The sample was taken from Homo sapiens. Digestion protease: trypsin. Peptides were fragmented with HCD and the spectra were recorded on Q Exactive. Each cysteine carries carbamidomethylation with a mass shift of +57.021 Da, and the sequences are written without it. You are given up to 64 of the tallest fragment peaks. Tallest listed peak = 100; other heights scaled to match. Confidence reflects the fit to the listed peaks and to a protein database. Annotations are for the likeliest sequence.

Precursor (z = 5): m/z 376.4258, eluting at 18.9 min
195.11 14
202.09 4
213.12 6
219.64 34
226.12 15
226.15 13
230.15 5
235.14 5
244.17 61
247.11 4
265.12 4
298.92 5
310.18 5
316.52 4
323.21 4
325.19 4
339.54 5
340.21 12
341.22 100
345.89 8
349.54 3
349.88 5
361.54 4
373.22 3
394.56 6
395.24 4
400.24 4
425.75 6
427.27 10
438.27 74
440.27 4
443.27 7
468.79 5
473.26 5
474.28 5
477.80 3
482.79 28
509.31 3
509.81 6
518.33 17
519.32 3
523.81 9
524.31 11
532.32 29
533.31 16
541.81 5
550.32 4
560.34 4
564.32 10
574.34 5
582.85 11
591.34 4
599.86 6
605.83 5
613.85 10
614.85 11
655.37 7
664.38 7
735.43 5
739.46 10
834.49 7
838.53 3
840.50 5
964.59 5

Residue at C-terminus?
K, that is, lysine.

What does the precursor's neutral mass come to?
The expression (m/z − 1.00728) × 5 evaluates to 1877.093 Da.

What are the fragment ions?
- y2, 244.17
- y3, 341.22
- y4, 438.27
- y4^2, 219.64
- y15^3, 550.32
- b2, 230.15
- b4, 443.27
- b7, 739.46
- b9^2, 482.79
- b10^2, 532.32
- b11^2, 613.85
- b12^2, 664.38
- y2-H2O, 226.15
- y3-H2O, 323.21
- b2-NH3, 213.12
- b9-NH3^2, 474.28
- b10-NH3^2, 523.81
- b12-H2O^2, 655.37
- int PP, 195.11
- int PQ, 226.12
- int YT-H2O, 247.11
- int YT, 265.12
- int PQV, 325.19
- b10-NH3^2 iso1, 524.31

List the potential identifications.
TKGRPKAPQVYTIPPPK (99%)

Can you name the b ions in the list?
b2, b4, b7, b9, b10, b11 and b12.

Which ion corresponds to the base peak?
What appears at m/z 341.22 is y3, namely the last 3 residues (PPK), charge 1+.